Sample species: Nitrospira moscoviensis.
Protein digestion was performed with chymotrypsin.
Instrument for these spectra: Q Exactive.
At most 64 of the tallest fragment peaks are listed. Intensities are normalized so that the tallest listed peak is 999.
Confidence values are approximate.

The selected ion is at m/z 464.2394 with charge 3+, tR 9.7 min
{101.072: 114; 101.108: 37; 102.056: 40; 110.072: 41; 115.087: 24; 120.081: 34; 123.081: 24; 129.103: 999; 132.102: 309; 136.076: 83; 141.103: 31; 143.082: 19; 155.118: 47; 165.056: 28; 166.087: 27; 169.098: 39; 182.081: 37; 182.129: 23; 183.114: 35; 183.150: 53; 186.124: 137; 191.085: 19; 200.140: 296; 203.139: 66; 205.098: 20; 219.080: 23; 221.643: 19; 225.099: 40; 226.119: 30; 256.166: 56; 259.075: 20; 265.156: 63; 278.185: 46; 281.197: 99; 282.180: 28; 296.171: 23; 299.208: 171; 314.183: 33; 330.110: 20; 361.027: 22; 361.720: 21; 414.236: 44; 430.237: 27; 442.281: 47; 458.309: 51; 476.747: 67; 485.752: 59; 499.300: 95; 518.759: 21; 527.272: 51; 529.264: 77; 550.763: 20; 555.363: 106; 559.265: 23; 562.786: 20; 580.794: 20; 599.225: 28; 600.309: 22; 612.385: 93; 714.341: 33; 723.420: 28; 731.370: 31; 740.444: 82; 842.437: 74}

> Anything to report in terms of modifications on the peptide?
Yes, the peptide is modified: oxidation on M10.

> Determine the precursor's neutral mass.
It comes to 1389.696 Da, via (m/z − 1.00728) × 3.

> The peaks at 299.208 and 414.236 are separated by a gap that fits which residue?
The gap is 115.028, which matches aspartate (D), residue mass 115.027.

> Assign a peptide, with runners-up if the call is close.
KAVDDANKQM[+15.9949]AAL [0.99]

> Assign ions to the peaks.
Imm-Q 101.072
a1 101.108
y1 132.102
b3-18(2+) 141.103
b2-18 182.129
b2-17 183.114
b2 200.140
y2 203.139
y3-18 256.166
b3-18 281.197
b3-17 282.180
b3 299.208
int ANK 314.183
b4 414.236
b9-18(2+) 476.747
b9(2+) 485.752
b5 529.264
b10-17(2+) 550.763
b10(2+) 559.265
b7 714.341
b8 842.437

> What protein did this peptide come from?
OmpA-like domain-containing protein (NITMOv2_2507, A0A0K2GD97), residues 150 to 162.

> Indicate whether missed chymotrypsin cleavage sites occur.
Zero.

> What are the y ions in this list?
y1 and y2.